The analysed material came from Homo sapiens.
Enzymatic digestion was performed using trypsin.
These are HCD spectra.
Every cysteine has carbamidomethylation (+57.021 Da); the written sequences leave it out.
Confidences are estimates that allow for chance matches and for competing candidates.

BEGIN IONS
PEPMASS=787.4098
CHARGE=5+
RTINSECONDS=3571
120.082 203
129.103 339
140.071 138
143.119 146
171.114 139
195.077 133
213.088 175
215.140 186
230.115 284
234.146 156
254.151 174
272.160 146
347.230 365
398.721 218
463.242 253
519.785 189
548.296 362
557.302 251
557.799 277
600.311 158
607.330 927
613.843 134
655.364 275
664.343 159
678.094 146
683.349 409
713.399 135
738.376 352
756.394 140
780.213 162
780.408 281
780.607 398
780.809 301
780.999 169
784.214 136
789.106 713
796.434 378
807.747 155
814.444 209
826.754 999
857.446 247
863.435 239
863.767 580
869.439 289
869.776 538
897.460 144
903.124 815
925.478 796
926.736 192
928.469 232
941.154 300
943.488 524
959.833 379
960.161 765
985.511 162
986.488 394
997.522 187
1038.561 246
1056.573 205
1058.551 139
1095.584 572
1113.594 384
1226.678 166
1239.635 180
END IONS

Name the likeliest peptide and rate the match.
ETLSRNLELGLTQGSFAFIHKDFDVKETFFN[+0.9840]LSK 0.99

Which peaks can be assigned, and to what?
y2 at 234.15 | y3 at 347.23 | y6 at 756.39 | y7 at 857.45 | y8 at 986.49 | y9++ at 557.80 | y10++ at 607.33 | y12++ at 738.38 | y15++ at 928.47 | y17++ at 1058.55 | y20+++ at 807.75 | y21++ at 1239.64 | y21+++ at 826.75 | y22+++ at 869.44 | y23+++ at 903.12 | y25+++ at 959.83 | y26+++ at 997.52 | b7 at 814.44 | b8 at 943.49 | b9 at 1056.57 | b10 at 1113.59 | b10++ at 557.30 | b11 at 1226.68 | b11++ at 613.84 | y1-H2O at 129.10 | b2-H2O at 213.09 | b6-H2O at 683.35 | b7-H2O at 796.43 | b7-H2O++ at 398.72 | b8-H2O at 925.48 | b8-H2O++ at 463.24 | b9-H2O at 1038.56 | b9-H2O++ at 519.79 | b10-H2O at 1095.58 | b10-H2O++ at 548.30 | b12-H2O++ at 655.36 | int. LG-CO at 143.12 | int. LG at 171.11 | int. TL at 215.14 | int. TQ at 230.12 | int. GLT-H2O at 254.15 | int. GLT at 272.16 | imm. F at 120.08 | y22+++ iso1 at 869.78 | y25+++ iso1 at 960.16

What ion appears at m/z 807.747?
mz=807.747; ion=y20+++; description=the last 20 residues (SFAFIHKDFDVKETFFNLSK), charge 3+